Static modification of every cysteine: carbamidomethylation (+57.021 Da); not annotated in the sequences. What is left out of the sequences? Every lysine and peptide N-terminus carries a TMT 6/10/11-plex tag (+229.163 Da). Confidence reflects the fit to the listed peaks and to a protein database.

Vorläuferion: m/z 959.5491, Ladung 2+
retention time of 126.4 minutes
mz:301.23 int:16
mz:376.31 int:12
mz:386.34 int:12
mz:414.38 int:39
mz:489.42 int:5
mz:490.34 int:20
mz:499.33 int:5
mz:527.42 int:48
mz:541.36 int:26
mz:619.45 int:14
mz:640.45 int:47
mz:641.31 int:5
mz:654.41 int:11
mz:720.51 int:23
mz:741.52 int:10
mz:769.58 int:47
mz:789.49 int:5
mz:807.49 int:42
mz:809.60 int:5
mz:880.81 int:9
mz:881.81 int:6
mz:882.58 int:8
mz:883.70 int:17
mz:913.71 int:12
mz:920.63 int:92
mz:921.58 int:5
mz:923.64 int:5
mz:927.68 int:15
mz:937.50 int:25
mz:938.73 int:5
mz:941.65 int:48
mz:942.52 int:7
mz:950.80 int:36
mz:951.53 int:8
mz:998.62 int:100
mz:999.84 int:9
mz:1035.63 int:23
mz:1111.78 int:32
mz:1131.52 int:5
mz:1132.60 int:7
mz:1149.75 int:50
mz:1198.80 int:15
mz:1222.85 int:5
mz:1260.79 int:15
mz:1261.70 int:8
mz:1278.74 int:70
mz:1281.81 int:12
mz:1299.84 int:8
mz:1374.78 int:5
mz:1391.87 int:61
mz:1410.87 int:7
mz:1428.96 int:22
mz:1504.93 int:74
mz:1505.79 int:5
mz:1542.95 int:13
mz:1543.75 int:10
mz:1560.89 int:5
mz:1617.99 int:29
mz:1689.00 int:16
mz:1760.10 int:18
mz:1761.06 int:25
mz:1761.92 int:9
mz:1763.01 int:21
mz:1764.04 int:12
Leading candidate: AILLENDLSTENK (99%)
Elemental formula: C78[13C]8H146N18[15N]2O28
Theoretical neutral mass: 1917.0825 Da
Precursor error: +0.6 ppm
Matched intensity: 72%
Cleavages seen: 12 of 12
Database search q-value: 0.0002
Source protein: Ankyrin repeat domain-containing protein 11 (ANKRD11, Q6UB99)
Position in protein: 671-683
Taxon: Homo sapiens
Fragment ions: 998.62 -> b(7), 920.63 -> y(6), 1504.93 -> y(11), 1278.74 -> y(9), 1391.87 -> y(10), 1149.75 -> y(8), 527.42 -> b(3), 769.58 -> b(5), 807.49 -> y(5), 414.38 -> b(2), 950.80 -> prec-H2O(2+), 1111.78 -> b(8), 1617.99 -> y(12), 1035.63 -> y(7), 720.51 -> y(4), 1428.96 -> b(11), 490.34 -> y(2), 883.70 -> b(6), 301.23 -> b(1), 1260.79 -> y(9)-H2O, 1198.80 -> b(9), 619.45 -> y(3), 1542.95 -> b(12), 1281.81 -> b(10)-H2O, 386.34 -> a(2), 376.31 -> y(1), 741.52 -> a(5), 1299.84 -> b(10), 1410.87 -> b(11)-H2O, 1132.60 -> y(8)-NH3, 809.60 -> y(12)(2+), 499.33 -> a(3), 1374.78 -> y(10)-NH3, 789.49 -> y(5)-H2O, 921.58 -> y(6) isotope, 1505.79 -> y(11) isotope

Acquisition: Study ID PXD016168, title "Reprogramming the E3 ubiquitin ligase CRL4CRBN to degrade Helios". Sample: Homo sapiens. Experimental condition: run type: fraction series; strain: Jurkat; material: cells; health: T-cell acute lymphoblastic leukemia cell line; time: 4 hours; tmt channels: vehicle (DMSO) x3, ALV1 1 µM, ALV2 1 µM; fraction: 18. Protein digestion was performed with trypsin. Recorded with CID fragmentation (instrument: Orbitrap Fusion Lumos). Fragment masses are of low resolution, good to about 0.5 m/z.